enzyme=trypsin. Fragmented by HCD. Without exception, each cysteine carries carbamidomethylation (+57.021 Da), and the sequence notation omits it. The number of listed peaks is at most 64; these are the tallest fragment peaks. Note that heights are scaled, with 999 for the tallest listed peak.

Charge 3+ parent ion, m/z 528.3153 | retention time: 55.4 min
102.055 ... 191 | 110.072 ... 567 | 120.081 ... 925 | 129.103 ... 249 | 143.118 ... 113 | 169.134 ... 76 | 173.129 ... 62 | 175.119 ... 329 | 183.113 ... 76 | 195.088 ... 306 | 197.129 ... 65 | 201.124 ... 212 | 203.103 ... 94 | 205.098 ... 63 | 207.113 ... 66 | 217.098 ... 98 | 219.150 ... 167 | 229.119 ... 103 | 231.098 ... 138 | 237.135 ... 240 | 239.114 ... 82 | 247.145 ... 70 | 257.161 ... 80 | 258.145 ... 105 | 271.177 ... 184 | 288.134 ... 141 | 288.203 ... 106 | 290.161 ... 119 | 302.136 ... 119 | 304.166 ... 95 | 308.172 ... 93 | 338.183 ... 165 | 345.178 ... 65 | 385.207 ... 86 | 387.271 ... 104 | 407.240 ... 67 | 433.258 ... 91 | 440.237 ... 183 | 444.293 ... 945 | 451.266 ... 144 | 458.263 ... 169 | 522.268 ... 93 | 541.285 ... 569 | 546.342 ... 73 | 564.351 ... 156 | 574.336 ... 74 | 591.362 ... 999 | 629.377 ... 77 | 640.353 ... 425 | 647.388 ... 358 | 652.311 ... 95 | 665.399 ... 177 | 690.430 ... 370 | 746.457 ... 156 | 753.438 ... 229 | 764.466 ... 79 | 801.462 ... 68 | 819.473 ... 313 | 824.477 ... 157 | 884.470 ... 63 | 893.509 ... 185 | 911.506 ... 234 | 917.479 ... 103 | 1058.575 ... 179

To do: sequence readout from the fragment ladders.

For precursor m/z 528.3153 and charge 3+: neutral mass 1581.924 Da.

Take water plus a proton (19.018) as the start and read the y series from the C-terminus:
y1 175.119: +156.101 = R
y2 288.203: +113.084 = L/I
y3 387.271: +99.068 = V
y4 444.293: +57.022 = G
y5 591.362: +147.069 = F
y6 690.430: +99.068 = V
y7 819.473: +129.043 = E
Whole peptide (MH+) minus the last y ion: 763.46 = residues left unassigned

The b-ion series, read from the N-terminus, with a start of 1.007 (one proton):
b2 237.135: +236.128 = a gap that may be H + V (this step gives no order)
b3 338.183: +101.048 = T
b4 451.266: +113.083 = L/I
b5 564.351: +113.085 = L/I
b6 665.399: +101.048 = T
b7 764.466: +99.067 = V
b8 893.509: +129.043 = E

Result: {236.128}TLLTVEVFGVLR, incomplete where a mass is shown. Leu and Ile weigh the same, so both are written L.

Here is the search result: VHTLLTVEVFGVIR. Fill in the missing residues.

VH weighs 236.127, for the gap of 236.128.
The whole peptide comes to 1581.924 Da, against 1581.924 measured.

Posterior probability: 99%
Assignments: 102.055 imm. E, 110.072 imm. H, 120.081 imm. F, 173.129 int(TV-CO), 175.119 y1, 183.113 int(TV-H2O), 201.124 int(TV), 205.098 int(FG), 219.150 int(VF-CO), 229.119 int(VE), 237.135 b2, 239.114 int(HT), 247.145 int(VF), 271.177 y2-NH3, 288.203 y2, 304.166 int(VFG), 338.183 b3, 387.271 y3, 433.258 b4-H2O, 444.293 y4, 451.266 b4, 546.342 b5-H2O, 564.351 b5, 574.336 y5-NH3, 591.362 y5, 647.388 b6-H2O, 665.399 b6, 690.430 y6, 746.457 b7-H2O, 764.466 b7, 801.462 y7-H2O, 819.473 y7, 893.509 b8
Another precursor seems to contribute: TKDLPVTEAVFSALVTGHAR, 4+, precursor 528.79. Ions: 345.178 b3, 440.237 y4, 458.263 b4, 541.285 y5, 640.353 y6, 753.438 y7, 824.477 y8, 884.470 b8, 911.506 y9, 1058.575 y10